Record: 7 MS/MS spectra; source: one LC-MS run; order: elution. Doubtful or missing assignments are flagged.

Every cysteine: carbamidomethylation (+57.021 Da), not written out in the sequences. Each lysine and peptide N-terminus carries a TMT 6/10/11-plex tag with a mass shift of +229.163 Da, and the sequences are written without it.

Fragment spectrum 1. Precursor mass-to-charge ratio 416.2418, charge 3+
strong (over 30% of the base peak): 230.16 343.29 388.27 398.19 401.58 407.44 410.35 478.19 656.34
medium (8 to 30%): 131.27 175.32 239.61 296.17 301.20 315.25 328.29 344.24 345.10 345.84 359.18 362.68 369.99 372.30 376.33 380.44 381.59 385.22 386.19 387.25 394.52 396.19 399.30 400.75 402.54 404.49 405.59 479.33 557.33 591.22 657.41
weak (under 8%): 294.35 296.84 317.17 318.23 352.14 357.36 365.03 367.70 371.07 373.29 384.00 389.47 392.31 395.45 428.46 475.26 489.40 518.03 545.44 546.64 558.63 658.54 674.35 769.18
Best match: VVEVLAGHGH (confidence 99%)
Peak identities: 407.44 [y4], 478.19 [y5], 239.61 [y5++], 591.22 [y6], 296.17 [y6++], 345.84 [y7++], 428.46 [b2], 557.33 [b3], 656.34 [b4], 385.22 [b5++], 518.03 [b8++], 376.33 [b5-H2O++], 301.20 [a1], 479.33 [y5 13C], 657.41 [b4 13C]

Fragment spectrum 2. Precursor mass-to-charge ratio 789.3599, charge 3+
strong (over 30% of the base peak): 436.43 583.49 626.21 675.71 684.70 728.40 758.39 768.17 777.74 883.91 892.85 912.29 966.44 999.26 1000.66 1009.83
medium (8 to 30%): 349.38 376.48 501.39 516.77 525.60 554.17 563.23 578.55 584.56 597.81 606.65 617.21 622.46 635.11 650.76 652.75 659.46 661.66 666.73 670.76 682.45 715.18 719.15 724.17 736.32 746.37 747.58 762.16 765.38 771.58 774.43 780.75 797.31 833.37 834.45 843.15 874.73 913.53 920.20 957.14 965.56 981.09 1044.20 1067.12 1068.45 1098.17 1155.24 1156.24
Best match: N[+0.9840]GVGTSSSM[+15.9949]GSGVSDDVFSSSR (confidence 95%)
Peak identities: 349.38 [y3], 436.43 [y4], 583.49 [y5], 682.45 [y6], 797.31 [y7], 912.29 [y8], 999.26 [y9], 578.55 [y11++], 724.17 [y14++], 501.39 [b3], 659.46 [b5], 746.37 [b6], 833.37 [b7], 606.65 [b11++], 635.11 [b12++], 684.70 [b13++], 843.15 [b16++], 892.85 [b17++], 1009.83 [b19++], 957.14 [b18-H2O++], 1000.66 [b19-H2O++], 1044.20 [b20-H2O++], 584.56 [y5 13C], 834.45 [b7 13C]

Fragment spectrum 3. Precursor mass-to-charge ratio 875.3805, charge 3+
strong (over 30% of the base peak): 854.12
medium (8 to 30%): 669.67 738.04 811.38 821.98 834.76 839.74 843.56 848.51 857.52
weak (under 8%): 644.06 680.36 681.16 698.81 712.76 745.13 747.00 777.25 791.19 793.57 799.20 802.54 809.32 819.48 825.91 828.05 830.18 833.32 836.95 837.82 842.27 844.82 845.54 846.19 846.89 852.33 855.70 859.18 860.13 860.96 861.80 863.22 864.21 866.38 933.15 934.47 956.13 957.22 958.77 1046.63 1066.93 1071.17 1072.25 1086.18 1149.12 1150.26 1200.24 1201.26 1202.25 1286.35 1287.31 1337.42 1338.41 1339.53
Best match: M[+15.9949]DYYDSEHHEDFEFISGTR via the M+1 peak (confidence 99%)
Peak identities: 809.32 [y7], 956.13 [y8], 1071.17 [y9], 1200.24 [y10], 1337.42 [y11], 669.67 [y11++], 738.04 [y12++], 933.15 [b5], 1149.12 [b7], 834.76 [b11++], 791.19 [y7-H2O]

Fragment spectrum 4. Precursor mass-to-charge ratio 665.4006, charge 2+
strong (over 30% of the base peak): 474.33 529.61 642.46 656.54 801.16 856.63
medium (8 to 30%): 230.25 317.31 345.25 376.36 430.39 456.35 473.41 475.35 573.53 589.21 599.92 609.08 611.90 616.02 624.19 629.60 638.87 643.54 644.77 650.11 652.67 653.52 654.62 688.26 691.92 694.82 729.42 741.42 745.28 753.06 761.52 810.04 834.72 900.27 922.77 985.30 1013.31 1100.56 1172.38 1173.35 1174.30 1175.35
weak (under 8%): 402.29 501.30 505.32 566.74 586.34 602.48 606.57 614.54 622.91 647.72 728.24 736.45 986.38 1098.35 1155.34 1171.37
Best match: SLVLVDELGR (confidence 99%)
Peak identities: 345.25 [y3], 474.33 [y4], 589.21 [y5], 688.26 [y6], 801.16 [y7], 317.31 [b1], 430.39 [b2], 529.61 [b3], 642.46 [b4], 741.42 [b5], 856.63 [b6], 456.35 [y4-H2O], 402.29 [a2], 501.30 [a3], 614.54 [a4], 656.54 [parent-H2O++], 475.35 [y4 13C], 643.54 [b4 13C]

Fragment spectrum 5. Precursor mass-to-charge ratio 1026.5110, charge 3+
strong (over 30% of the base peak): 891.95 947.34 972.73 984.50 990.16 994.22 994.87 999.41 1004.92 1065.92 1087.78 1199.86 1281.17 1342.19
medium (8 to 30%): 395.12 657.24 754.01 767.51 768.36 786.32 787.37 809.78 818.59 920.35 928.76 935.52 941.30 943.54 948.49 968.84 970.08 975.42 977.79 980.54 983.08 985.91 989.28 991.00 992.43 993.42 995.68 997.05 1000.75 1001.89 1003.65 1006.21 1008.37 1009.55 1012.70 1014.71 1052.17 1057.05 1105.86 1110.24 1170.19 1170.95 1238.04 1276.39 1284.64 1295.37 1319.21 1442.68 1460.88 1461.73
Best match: EGKPFCNNETFGQYPLQVN[+0.9840]GYR (confidence 90%)
Peak identities: 395.12 [y3], 947.34 [y8], 1110.24 [y9], 1295.37 [y11], 1442.68 [y12], 818.59 [b10++], 891.95 [b11++], 920.35 [b12++], 984.50 [b13++], 1065.92 [b14++], 1170.95 [b16++], 1284.64 [b18++], 1342.19 [b19++], 999.41 [b5-H2O], 975.42 [b13-H2O++], 1057.05 [b14-H2O++], 948.49 [y8 13C]

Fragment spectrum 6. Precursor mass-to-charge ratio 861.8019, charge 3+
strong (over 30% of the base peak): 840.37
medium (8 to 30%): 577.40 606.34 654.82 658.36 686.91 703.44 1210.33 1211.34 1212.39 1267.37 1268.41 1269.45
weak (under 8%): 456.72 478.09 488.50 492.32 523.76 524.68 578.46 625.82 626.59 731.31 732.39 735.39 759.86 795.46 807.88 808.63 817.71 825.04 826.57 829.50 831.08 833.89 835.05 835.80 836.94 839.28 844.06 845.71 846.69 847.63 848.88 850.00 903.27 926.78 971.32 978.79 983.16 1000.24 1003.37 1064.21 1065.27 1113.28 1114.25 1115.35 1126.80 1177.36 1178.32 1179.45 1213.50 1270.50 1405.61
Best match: TFVPAM[+15.9949]TAIHGPPITAPVVCTR via the M+2 peak (confidence 40%); else TFVP[+15.9949]AMTAIHGPPITAPVVCTR via the M+2 peak (confidence 5%); else something unlisted (confidence 55%)
Peak identities (top candidate): 903.27 [y8], 1113.28 [y10], 1210.33 [y11], 1267.37 [y12], 478.09 [b2], 1064.21 [b8], 1177.36 [b9], 840.37 [b14++]

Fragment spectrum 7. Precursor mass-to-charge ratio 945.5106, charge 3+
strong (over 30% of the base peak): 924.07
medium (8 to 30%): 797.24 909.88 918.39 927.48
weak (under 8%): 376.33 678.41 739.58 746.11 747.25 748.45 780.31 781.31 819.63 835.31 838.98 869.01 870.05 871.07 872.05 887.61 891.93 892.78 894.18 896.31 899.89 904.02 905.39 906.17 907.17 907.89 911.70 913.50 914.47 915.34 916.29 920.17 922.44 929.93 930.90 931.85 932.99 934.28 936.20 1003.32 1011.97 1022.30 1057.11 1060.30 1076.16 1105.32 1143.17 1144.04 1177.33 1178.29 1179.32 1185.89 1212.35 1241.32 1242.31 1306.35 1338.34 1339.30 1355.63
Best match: GLVGAVARPTGGIVDM[+15.9949]ASSTFQGIQR via the M+1 peak (confidence 30%); else QFRELPDSVPQECTVRIYIVR (confidence 20%); else something unlisted (confidence 50%)
Peak identities (top candidate): 936.20 [y8], 1241.32 [y11], 797.24 [b7], 918.39 [y8-H2O], 1242.31 [y11 13C]

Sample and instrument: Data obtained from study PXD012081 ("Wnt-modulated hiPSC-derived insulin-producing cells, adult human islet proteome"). The biological material was derived from Homo sapiens. Conditions of this sample: run type: fraction series; material: hiPSC-derived pancreatic endocrine cells and adult pancreatic islets (mixed in TMT pool); extract: basic pH reversed-phase peptide fraction. Proteins were proteolysed with trypsin. Fragmentation was carried out by CID, with Orbitrap Fusion as the instrument. Fragment masses are of low resolution, good to about 0.5 m/z.